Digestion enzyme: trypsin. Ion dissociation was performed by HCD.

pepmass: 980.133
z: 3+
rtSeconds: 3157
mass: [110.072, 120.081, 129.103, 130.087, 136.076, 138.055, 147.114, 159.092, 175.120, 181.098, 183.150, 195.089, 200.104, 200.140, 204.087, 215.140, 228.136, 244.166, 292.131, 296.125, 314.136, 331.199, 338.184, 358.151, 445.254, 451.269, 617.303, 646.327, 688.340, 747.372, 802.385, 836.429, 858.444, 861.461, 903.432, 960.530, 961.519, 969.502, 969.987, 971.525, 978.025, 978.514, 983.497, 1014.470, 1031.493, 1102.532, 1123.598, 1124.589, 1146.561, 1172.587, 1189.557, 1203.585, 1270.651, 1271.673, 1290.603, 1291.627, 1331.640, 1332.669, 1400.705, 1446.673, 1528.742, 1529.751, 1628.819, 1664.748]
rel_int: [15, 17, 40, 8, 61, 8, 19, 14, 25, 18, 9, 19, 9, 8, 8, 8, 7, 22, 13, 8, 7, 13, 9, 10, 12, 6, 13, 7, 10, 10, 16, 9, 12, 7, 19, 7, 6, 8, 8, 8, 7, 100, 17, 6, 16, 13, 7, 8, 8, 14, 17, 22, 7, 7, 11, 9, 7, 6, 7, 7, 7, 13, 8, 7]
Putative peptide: IPAEVNAYLSNPSEYTSAQTNAGDAQAR, probability 0.90
Calculated monoisotopic mass: 2937.3741 Da | Explained intensity: 30% | Backbone bonds with an ion: 12 of 27 | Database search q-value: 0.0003 | Measured neutral mass: 2937.377 Da | Residues the ladder does not order: I1-Y8, S10-Y15, G23-D24, A25-A27
Ion assignments: immonium Y at 136.08 | y1 at 175.12 | a2 at 183.15 | PSE-H2O internal at 296.13 | PSE internal at 314.14 | y4 at 445.25 | y6 at 617.30 | y7 at 688.34 | y8 at 802.39 | b8 at 858.44 | y9 at 903.43 | b9 at 971.53 | y10-NH3 at 1014.47 | y10 at 1031.49 | y11 at 1102.53 | y12 at 1189.56 | y13 at 1290.60